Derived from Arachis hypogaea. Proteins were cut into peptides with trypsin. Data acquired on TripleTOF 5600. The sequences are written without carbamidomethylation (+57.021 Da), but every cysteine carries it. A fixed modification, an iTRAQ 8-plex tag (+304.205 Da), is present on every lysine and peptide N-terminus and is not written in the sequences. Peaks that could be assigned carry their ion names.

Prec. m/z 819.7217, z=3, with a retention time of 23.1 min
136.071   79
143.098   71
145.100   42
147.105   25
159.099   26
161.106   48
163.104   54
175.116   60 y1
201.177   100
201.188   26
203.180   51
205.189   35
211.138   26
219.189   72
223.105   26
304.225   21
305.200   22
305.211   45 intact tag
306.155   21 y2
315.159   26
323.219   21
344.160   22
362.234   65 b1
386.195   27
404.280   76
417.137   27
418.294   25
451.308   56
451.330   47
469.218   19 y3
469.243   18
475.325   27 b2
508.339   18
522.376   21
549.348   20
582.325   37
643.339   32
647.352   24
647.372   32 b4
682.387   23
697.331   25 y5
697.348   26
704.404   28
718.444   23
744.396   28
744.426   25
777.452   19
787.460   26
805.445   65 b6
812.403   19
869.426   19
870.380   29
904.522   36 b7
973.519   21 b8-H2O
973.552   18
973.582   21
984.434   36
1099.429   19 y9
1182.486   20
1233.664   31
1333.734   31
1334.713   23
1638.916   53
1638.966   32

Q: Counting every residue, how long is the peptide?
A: Its length is 20 residues.

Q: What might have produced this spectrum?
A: GIGDGTVSYGM(+15.99)DDGDDIYMR
Certainty: firm

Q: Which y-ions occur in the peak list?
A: y1, y2, y3, y5 and y9.